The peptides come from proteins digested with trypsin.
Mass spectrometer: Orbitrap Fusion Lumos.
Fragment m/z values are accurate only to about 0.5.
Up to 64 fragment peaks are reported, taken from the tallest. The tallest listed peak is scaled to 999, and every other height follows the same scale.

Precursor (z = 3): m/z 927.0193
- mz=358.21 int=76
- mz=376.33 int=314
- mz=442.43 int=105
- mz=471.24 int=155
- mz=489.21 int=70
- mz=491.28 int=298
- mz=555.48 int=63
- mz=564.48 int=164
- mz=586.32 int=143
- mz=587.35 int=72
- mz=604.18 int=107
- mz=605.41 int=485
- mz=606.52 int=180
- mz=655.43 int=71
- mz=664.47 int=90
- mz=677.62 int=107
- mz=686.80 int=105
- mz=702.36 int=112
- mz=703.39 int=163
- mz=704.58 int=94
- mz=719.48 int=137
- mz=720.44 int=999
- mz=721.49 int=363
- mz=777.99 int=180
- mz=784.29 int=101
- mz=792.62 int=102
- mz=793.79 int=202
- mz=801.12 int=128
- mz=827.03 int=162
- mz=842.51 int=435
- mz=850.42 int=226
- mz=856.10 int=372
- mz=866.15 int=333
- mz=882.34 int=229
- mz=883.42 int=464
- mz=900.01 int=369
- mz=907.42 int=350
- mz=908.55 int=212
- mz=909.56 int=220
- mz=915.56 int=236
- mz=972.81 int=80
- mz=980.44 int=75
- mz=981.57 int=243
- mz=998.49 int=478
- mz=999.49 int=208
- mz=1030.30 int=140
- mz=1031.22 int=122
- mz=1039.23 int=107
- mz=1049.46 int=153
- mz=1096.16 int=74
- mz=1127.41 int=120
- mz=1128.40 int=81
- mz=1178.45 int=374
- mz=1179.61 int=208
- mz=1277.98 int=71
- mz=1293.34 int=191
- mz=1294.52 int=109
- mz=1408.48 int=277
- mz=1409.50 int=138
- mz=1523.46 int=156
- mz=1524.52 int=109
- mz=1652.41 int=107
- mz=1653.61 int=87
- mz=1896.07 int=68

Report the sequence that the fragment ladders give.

At charge 3+, a precursor m/z of 927.0193 gives a neutral mass of 2778.036 Da.

We read the y series from the C-terminus, starting from water plus a proton (19.018):
y1 376.33: +357.31 = K(+229.16)
y2 491.28: +114.95 = D
y3 605.41: +114.13 = N
y4 720.44: +115.03 = D
y5 883.42: +162.98 = Y
y6 998.49: +115.07 = D
y7 1127.41: +128.92 = E
What remains between the final y ion and the whole peptide (MH+)? 1651.63 = a gap of unknown composition

With a proton (1.007) as the starting point, the b ladder from the N-terminus reads:
b1 358.21: +357.20 = Q with the terminal +229.16
b2 471.24: +113.03 = L/I
b3 586.32: +115.08 = D
b(n) 1049.46: +463.14 = a gap of unknown composition
b(n) 1178.45: +128.99 = E
b(n) 1293.34: +114.89 = D
b(n) 1408.48: +115.14 = D
b(n) 1523.46: +114.98 = D

Joining the ladders at b 1523.46 and y 1127.41: 129.18 = E

From these steps alone: (tmt)-QLD[gap 463.14]EDDDEEDYDNDK(tmt). L = Leu or Ile.

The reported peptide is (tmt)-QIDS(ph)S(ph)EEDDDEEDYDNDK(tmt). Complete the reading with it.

S(ph)S(ph)E accounts for the 463.14 gap (calc. 463.039).
The whole peptide comes to 2778.036 Da, against 2778.036 measured.

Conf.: 99%
Assigned peaks: {"y1": 376.33, "y2": 491.28, "y3": 605.41, "y4": 720.44, "y5": 883.42, "y5²⁺": 442.43, "y6": 998.49, "y7": 1127.41, "y7²⁺": 564.48, "y12²⁺": 866.15, "b1": 358.21, "b2": 471.24, "b3": 586.32, "b6": 1049.46, "b7": 1178.45, "b8": 1293.34, "b9": 1408.48, "b10": 1523.46, "b11²⁺": 827.03, "b14²⁺": 1030.30, "y4-H2O": 702.36, "y4-NH3": 703.39, "y6-H2O": 980.44, "b4-H3PO4": 655.43, "b11-H3PO4²⁺": 777.99, "b12-H3PO4²⁺": 842.51, "b12-H2O²⁺": 882.34, "b13-H3PO4²⁺": 900.01, "b14-H3PO4²⁺": 981.57, "b15-H3PO4²⁺": 1039.23, "b16-H3PO4²⁺": 1096.16, "y3 iso1": 606.52, "y4-NH3 iso1": 704.58, "y4 iso1": 721.49, "y6 iso1": 999.49, "y7 iso1": 1128.40, "b7 iso1": 1179.61, "b8 iso1": 1294.52, "b9 iso1": 1409.50, "b10 iso1": 1524.52}